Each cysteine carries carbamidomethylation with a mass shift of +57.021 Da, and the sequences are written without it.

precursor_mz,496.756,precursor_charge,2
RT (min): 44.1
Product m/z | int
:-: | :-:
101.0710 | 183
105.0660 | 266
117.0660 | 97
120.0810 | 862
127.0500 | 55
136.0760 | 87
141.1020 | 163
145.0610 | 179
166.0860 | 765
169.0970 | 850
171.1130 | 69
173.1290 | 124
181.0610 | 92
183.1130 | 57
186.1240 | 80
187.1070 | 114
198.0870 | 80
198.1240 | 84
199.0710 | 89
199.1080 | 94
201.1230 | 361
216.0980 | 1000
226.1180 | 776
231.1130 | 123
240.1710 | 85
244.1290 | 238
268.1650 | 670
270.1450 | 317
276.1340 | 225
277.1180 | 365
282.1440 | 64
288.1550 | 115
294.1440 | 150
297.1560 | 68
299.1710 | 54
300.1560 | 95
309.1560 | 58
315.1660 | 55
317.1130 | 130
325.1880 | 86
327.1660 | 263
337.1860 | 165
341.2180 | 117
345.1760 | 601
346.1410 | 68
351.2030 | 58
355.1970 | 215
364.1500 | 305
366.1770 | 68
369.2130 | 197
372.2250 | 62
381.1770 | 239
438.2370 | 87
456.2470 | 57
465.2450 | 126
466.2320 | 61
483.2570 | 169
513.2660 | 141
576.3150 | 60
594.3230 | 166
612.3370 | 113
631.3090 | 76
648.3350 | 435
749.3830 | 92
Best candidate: GSVTPAVSQF
Probability correct: 99%
Other candidates: none found
Modifications: none | Elemental formula: C44H69N11O15 | Share of listed intensity explained: 83% | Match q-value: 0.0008 | Source protein: Immunogenic protein MPT63 (mpt63, P9WIP1) | Residues: 87-96 | Observed mass: 991.497 Da | Specificity: one end was not made by the enzyme
Fragment annotation: 216.0980 = internal SQ; 120.0810 = imm. F; 169.0970 = internal PA; 226.1180 = b3-H2O+; 166.0860 = y1+; 268.1650 = internal PAV; 345.1760 = b4+; 648.3350 = y6+; 277.1180 = y2-NH3+; 201.1230 = internal VT; 270.1450 = internal TPA; 364.1500 = y3-NH3+; 327.1660 = b4-H2O+; 381.1770 = y3+; 244.1290 = b3+; 276.1340 = y2-H2O+; 355.1970 = internal PAVS; 369.2130 = internal VTPA; 101.0710 = imm. Q; 145.0610 = b2+; 483.2570 = internal PAVSQ; 594.3230 = b7-H2O+; 141.1020 = internal PA-CO; 294.1440 = y2+; 513.2660 = b6+; 173.1290 = internal VT-CO; 288.1550 = internal SVT; 187.1070 = internal SV; 612.3370 = b7+; 117.0660 = a2+; 199.1080 = internal TP; 749.3830 = y7+; 198.0870 = internal SQ-H2O; 631.3090 = y6-NH3+; 171.1130 = internal AV; 297.1560 = internal VSQ-H2O; 183.1130 = internal VT-H2O; 127.0500 = b2-H2O+; 315.1660 = internal VSQ

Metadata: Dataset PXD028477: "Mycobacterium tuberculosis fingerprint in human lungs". The study covers Homo sapiens and Mycobacterium tuberculosis H37Rv. Sample details: material: exhaled breath condensate; extract: total protein, trypsin digest. Enzymatic digestion was performed using trypsin. Instrument = Q Exactive HF-X.